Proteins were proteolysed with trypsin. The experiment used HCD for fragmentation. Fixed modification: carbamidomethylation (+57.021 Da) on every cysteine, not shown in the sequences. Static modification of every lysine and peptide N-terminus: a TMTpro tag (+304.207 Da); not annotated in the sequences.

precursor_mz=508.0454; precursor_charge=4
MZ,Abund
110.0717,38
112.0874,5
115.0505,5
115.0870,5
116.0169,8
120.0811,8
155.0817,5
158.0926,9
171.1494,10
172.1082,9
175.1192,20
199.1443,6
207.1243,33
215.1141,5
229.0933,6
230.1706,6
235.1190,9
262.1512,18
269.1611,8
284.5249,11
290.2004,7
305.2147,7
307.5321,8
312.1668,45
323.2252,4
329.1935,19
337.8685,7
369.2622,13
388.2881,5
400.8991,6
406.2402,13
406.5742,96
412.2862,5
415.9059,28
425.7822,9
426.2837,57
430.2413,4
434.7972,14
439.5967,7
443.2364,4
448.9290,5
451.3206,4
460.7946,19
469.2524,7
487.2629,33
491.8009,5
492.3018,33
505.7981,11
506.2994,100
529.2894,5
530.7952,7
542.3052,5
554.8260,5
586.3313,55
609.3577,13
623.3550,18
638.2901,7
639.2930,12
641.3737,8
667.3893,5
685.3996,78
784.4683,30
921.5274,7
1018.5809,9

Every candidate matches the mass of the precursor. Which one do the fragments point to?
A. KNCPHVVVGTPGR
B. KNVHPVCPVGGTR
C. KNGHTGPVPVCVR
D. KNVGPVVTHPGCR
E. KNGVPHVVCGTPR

Answer: A
b and y ions matched to peaks: 16 for A, 4 for B, 3 for C, 3 for D and 4 for E.

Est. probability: 99%
Annotation:
175.1192 y1
329.1935 y3
430.2413 y4
487.2629 y5
586.3313 y6
685.3996 y7
784.4683 y8
921.5274 y9
1018.5809 y10
369.2622 b1++
426.2837 b2++
506.2994 b3++
554.8260 b4++
623.3550 b5++
415.9059 b5+++
448.9290 b6+++
158.0926 y1-NH3
215.1141 y2-NH3
312.1668 y3-NH3
469.2524 y5-H2O
667.3893 y7-H2O
155.0817 PG internal
171.1494 VV-CO internal
199.1443 VV internal
207.1243 PH-CO internal
235.1190 PH internal
110.0717 immonium H
112.0874 immonium R-NH3
305.2147 tag ion